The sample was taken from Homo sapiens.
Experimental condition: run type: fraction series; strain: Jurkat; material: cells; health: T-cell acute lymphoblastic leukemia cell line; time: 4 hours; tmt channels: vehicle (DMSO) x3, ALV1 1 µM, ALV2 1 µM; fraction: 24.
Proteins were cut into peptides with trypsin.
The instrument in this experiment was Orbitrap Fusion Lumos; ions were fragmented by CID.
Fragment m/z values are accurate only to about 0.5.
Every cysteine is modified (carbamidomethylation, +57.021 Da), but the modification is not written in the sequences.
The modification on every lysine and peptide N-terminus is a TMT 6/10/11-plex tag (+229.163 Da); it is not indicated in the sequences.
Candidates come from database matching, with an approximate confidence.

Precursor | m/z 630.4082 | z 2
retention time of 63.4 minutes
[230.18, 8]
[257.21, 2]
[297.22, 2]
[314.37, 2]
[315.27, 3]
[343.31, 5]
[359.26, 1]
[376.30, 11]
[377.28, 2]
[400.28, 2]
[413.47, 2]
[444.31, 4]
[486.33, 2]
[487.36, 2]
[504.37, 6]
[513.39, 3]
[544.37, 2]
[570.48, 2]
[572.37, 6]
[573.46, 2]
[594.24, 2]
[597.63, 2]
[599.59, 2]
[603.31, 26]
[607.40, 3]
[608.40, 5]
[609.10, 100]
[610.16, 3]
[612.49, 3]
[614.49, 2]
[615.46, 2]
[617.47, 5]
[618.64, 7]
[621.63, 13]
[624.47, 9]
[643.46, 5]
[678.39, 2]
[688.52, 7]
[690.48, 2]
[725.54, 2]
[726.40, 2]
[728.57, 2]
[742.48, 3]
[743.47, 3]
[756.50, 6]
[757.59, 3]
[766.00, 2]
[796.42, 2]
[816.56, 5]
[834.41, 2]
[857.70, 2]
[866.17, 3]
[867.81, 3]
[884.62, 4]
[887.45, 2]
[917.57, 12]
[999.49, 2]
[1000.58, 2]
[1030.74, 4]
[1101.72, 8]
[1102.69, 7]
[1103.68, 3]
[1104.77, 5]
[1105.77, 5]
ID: LTQAIQK (confidence 0.90); else ITQALQK (confidence 0.05)
Leucine and isoleucine cannot be told apart here.
Chemical formula: C51[13C]8H104N12[15N]2O15 | Theoretical neutral mass: 1258.8015 Da | Error: +0.3 ppm | Backbone bonds with an ion: 6 of 6 | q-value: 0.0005 | Order not fixed by the main ion series: none
Marked peaks under the best match:
376.30  y1
504.37  y2
617.47  y3
688.52  y4
816.56  y5
917.57  y6
343.31  b1
444.31  b2
572.37  b3
643.46  b4
756.50  b5
884.62  b6
315.27  a1
615.46  a4
621.63  precursor-H2O^2+
377.28  y1 M+1
573.46  b3 M+1
757.59  b5 M+1